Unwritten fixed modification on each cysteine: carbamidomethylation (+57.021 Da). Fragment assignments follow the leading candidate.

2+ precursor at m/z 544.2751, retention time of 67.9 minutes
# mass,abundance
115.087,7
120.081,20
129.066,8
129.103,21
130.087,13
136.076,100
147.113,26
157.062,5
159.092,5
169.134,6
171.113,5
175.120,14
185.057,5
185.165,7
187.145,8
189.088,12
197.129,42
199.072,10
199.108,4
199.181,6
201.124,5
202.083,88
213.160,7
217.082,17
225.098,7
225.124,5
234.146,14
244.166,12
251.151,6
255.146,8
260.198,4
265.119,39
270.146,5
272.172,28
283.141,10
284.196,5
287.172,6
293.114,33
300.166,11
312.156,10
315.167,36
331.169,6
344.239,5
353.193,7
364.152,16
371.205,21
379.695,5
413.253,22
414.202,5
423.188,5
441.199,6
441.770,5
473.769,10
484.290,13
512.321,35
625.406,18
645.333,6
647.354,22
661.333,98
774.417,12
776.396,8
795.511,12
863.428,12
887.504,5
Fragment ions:
y(1) +K 147.113
y(2) +S 234.146
y(3) +H 371.205
y(4) +L 484.290
y(5) +Y 647.354
y(6) +E 776.396
y(7) +S 863.428
b(2) +[Gln->pyro-Glu]-QI 225.124
b(3) +S 312.156
b(4) +E 441.199
y(1)-H2O 129.103
y(1)-NH3 130.087
y(3)-H2O 353.193
y(6)-H2O++ 379.695
b(4)-H2O 423.188
a(2) 197.129
immonium Y 136.076
Top candidate: [Gln->pyro-Glu]-QISEYLHSK
Probability: 0.99
Calculated mass: 1086.5346 Da
Precursor mass error: +1.0 ppm
Backbone bonds with an ion: 7 of 8
Protein: Nucleolar protein 56 (A0A8R2R4M6)
Protein positions: 282-290
Stretches of unproven order: Q1-I2

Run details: The sample was sourced from Bombyx mori. Peptides were generated by digestion with trypsin. Data were collected with HCD fragmentation on Orbitrap Exploris 480.